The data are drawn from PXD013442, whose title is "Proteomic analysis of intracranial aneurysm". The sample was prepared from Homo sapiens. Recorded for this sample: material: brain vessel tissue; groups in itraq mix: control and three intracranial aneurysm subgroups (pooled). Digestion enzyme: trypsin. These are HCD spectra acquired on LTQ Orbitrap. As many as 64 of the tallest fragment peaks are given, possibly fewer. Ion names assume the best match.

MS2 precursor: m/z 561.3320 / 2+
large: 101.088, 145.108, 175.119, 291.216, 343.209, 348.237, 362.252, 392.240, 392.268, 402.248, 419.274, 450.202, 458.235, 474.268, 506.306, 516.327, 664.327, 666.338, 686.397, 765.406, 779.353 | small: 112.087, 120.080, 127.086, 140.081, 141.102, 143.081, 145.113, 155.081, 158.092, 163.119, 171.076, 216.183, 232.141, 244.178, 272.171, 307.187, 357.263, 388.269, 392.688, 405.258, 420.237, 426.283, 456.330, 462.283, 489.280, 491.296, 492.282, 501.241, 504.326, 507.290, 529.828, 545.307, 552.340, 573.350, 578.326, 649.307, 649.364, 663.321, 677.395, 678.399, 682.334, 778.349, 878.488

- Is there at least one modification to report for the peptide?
  Yes, it is modified: an iTRAQ 4-plex tag on the N-terminus, carbamidomethylation on C4 and an iTRAQ 4-plex tag on K7.

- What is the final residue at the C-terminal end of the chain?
  Residue: lysine (K).

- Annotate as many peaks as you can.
  145.108	whole tag
216.183	a1
244.178	b1
291.216	y1
357.263	b2
456.330	b3
489.280	y3-NH3
506.306	y3
649.307	y4-NH3
666.338	y4
765.406	y5
878.488	y6

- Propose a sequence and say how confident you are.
  [iTRAQ4plex]-VIVC[Carbamidomethyl]NTK[iTRAQ4plex]
Confidence in the match: 99%